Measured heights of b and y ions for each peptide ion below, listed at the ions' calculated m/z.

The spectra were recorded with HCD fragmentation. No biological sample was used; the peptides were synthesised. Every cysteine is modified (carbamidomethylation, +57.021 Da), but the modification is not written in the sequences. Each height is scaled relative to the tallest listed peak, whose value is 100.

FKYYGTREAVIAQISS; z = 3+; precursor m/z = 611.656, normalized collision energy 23
106.050/6(y_1) 193.082/33(y_2) 276.171/4(b_2) 306.166/5(y_3) 434.225/1(y_4)
439.234/1(b_3) 505.262/1(y_5) 608.311/11(b_10^2+) 664.854/21(b_11^2+) 700.372/22(b_12^2+)
764.401/100(b_13^2+) 820.943/40(b_14^2+) 864.459/6(b_15^2+) 1045.510/1(b_8) 1215.616/1(b_10)
1399.737/1(b_12) 1527.795/1(b_13)

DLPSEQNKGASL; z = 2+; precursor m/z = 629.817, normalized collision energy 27
132.102/5(y_1) 219.134/10(y_2) 229.118/5(b_2) 295.169/1(y_6^2+) 326.171/1(b_3)
347.193/1(y_4) 475.287/1(y_5) 515.762/100(y_10^2+) 589.330/3(y_6) 717.389/2(y_7)
846.432/2(y_8) 933.464/4(y_9) 1030.516/10(y_10) 1040.501/4(b_10) 1127.533/1(b_11)

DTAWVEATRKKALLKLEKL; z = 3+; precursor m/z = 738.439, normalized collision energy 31
132.102/2(y_1) 217.082/23(b_2) 260.197/22(y_2) 288.119/16(b_3) 389.239/7(y_3)
474.198/22(b_4) 502.324/8(y_4) 528.363/3(y_9^2+) 573.267/6(b_5) 630.419/8(y_5)
643.846/14(b_11^2+) 679.365/5(b_12^2+) 720.985/6(y_12^2+) 735.907/3(b_13^2+) 743.503/5(y_6)
756.503/22(y_13^2+) 792.449/4(b_14^2+) 821.025/73(y_14^2+) 856.587/4(y_7) 870.559/100(y_15^2+)
874.394/2(b_8) 913.038/5(b_16^2+) 927.624/9(y_8) 963.599/63(y_16^2+) 977.560/13(b_17^2+)
999.117/32(y_17^2+) 1055.719/3(y_9)

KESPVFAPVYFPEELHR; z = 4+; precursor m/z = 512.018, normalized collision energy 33
175.119/45(y_1) 213.135/2(y_3^2+) 258.145/6(b_2) 277.656/3(y_4^2+) 312.178/12(y_2)
344.687/4(b_6^2+) 345.177/11(b_3) 380.205/5(b_7^2+) 390.704/57(y_6^2+) 425.262/16(y_3)
429.556/56(y_10^3+) 442.230/19(b_4) 453.235/2(y_11^3+) 464.238/26(y_7^2+) 502.258/5(y_12^3+)
541.298/93(b_5) 545.769/19(y_8^2+) 554.305/24(y_4) 595.304/7(y_9^2+) 624.317/3(b_16^3+)
643.830/35(y_10^2+) 679.349/6(y_11^2+) 683.347/12(y_5) 688.366/59(b_6) 759.404/24(b_7)
780.400/100(y_6) 927.468/25(y_7) 1090.532/33(y_8) 1189.600/4(y_9)

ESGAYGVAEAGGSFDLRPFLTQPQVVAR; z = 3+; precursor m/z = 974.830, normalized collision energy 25
175.119/1(y_1) 217.082/1(b_2) 246.156/1(y_2) 274.103/5(b_3) 335.206/1(y_6^2+)
345.140/8(b_4) 345.224/1(y_3) 444.293/1(y_4) 508.204/6(b_5) 565.225/5(b_6)
628.362/1(y_11^2+) 664.294/9(b_7) 669.404/3(y_6) 706.412/3(y_12^2+) 735.331/4(b_8)
762.954/30(y_13^2+) 797.463/1(y_7) 820.468/3(y_14^2+) 834.387/1(b_17^2+) 864.373/3(b_9)
894.002/3(y_15^2+) 898.510/2(y_8) 935.411/2(b_10) 937.518/4(y_16^2+) 966.029/11(y_17^2+)
992.432/1(b_11) 994.539/46(y_18^2+) 1011.595/1(y_9) 1030.058/41(y_19^2+) 1049.453/1(b_12)
1094.579/39(y_20^2+) 1130.098/100(y_21^2+) 1179.632/15(y_22^2+) 1208.143/56(y_23^2+) 1255.716/4(y_11)
1289.674/21(y_24^2+) 1325.193/1(y_25^2+) 1353.703/2(y_26^2+) 1524.901/1(y_13) 1667.766/1(b_17)

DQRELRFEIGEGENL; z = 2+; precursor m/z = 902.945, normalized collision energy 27
132.102/1(y_1) 244.093/1(b_2) 246.145/2(y_2) 400.194/1(b_3) 432.209/1(y_4)
529.237/2(b_4) 537.770/2(b_8^2+) 594.312/1(b_9^2+) 618.273/2(y_6) 622.823/1(b_10^2+)
687.344/10(b_11^2+) 715.855/1(b_12^2+) 731.357/2(y_7) 780.376/9(b_13^2+) 781.402/3(y_13^2+)
798.422/1(b_6) 837.398/7(b_14^2+) 845.431/100(y_14^2+) 1074.533/1(b_8) 1276.653/1(y_11)

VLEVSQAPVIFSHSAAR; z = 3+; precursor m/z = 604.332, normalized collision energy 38
175.119/9(y_1) 213.160/69(b_2) 246.156/3(y_2) 314.662/3(y_6^2+) 317.193/5(y_3)
342.202/28(b_3) 388.196/7(y_7^2+) 404.225/17(y_4) 441.271/2(b_4) 444.738/14(y_8^2+)
494.272/4(y_9^2+) 528.303/1(b_5) 541.284/18(y_5) 542.799/34(y_10^2+) 578.317/9(y_11^2+)
628.316/40(y_6) 642.346/1(y_12^2+) 656.361/1(b_6) 685.862/1(y_13^2+) 727.398/1(b_7)
735.397/1(y_14^2+) 775.385/65(y_7) 824.451/1(b_8) 888.469/43(y_8) 987.537/13(y_9)
1084.590/100(y_10) 1155.627/20(y_11) 1283.686/2(y_12) 1370.718/4(y_13)

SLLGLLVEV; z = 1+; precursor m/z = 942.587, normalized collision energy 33
201.123/100(b_2) 314.207/66(b_3) 371.229/14(b_4) 484.313/14(b_5) 597.397/5(b_6)